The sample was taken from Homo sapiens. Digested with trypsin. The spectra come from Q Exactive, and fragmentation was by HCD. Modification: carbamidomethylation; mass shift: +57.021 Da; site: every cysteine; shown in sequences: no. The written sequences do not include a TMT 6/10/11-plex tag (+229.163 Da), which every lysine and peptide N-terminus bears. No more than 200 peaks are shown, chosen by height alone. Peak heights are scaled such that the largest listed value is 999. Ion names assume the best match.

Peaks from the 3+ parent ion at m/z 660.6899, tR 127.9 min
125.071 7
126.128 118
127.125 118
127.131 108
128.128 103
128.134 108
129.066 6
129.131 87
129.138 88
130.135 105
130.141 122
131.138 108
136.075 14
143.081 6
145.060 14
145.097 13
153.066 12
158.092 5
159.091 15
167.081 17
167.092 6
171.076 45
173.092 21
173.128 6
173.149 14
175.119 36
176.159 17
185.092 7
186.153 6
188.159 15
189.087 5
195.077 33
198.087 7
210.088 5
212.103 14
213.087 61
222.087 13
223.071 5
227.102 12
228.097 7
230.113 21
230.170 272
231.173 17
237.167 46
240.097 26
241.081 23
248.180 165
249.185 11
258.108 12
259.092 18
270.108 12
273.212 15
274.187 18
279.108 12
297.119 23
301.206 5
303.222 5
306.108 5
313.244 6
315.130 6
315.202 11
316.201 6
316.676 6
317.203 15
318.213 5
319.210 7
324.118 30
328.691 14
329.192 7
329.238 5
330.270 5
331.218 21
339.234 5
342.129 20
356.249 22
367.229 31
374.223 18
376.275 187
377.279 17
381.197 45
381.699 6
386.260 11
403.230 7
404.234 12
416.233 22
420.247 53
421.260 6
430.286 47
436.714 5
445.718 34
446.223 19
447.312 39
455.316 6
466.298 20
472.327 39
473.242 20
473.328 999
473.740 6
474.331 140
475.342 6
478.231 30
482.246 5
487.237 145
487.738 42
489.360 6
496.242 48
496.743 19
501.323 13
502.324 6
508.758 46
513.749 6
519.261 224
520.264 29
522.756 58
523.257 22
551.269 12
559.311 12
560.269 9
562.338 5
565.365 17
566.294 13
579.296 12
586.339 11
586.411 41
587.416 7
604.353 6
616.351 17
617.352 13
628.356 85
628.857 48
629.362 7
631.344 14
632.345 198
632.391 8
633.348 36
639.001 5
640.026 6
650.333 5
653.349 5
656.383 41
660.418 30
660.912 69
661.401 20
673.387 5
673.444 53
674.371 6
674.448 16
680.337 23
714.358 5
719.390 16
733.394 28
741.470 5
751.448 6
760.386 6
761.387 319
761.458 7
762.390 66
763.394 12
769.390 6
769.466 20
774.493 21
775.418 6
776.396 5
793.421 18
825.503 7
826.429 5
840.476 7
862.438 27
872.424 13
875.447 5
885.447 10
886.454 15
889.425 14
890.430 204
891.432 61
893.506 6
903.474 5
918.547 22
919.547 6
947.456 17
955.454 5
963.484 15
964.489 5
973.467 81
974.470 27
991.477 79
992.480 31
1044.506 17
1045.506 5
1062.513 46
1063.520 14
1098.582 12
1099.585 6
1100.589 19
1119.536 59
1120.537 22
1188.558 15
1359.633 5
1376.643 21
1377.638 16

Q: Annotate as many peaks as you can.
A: 473.33: y2+ | 761.39: b5+ | 230.17: cleaved tag | 519.26: b3+ | 890.43: b6+ | 632.35: b4+ | 376.28: y1+ | 474.33: y2+ 13C | 130.14: tag reporter | 127.13: tag reporter | 126.13: tag reporter | 127.13: tag reporter | 131.14: tag reporter | 128.13: tag reporter | 130.14: tag reporter | 128.13: tag reporter | 129.14: tag reporter | 129.13: tag reporter | 973.47: b7-H2O+ | 991.48: b7+ | 762.39: b5+ 13C | 891.43: b6+ 13C | 1119.54: b9+ | 673.44: y4+ | 1062.51: b8+ | 237.17: y2++ | 171.08: internal ST-H2O | 586.41: y3+ | 633.35: b4+ 13C | 992.48: b7+ 13C | 520.26: b3+ 13C | 733.39: a5+ | 974.47: b7-H2O+ 13C | 862.44: a6+ | 241.08: internal EE-H2O | 918.55: y7+ | 1120.54: b9+ 13C | 230.11: internal TAG | 173.09: internal TA | 1376.64: b12-H2O+ | 774.49: y5+ | 259.09: internal EE | 1044.51: b8-H2O+ | 377.28: y1+ 13C | 231.17: cleaved tag 13C | 1377.64: b12-H2O+ 13C | 674.45: y4+ 13C | 1188.56: b10-H2O+ | 963.48: a7+ | 317.20: b1+ | 145.06: internal GS | 1063.52: b8+ 13C | 212.10: internal TAG-H2O | 145.10: internal TA-CO | 872.42: b6-H2O+ | 404.23: b2+ | 763.39: b5+ 13C2 | 587.42: y3+ 13C | 129.07: internal AG | 919.55: y7+ 13C | 455.32: y2-H2O+ | 604.35: a4+ | 964.49: a7+ 13C | 189.09: internal ST | 1045.51: b8-H2O+ 13C

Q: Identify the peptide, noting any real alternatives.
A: {"SSDLEETAGSTSIPK": "almost certain, 99%"}

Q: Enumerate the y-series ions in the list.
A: y1, y2, y3, y4, y5 and y7.

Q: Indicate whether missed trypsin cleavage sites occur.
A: Zero.

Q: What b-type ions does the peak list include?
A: b1, b2, b3, b4, b5, b6, b7, b8 and b9.

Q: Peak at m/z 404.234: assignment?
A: m/z 404.234: b2+, the first 2 residues (SS), charge 1+.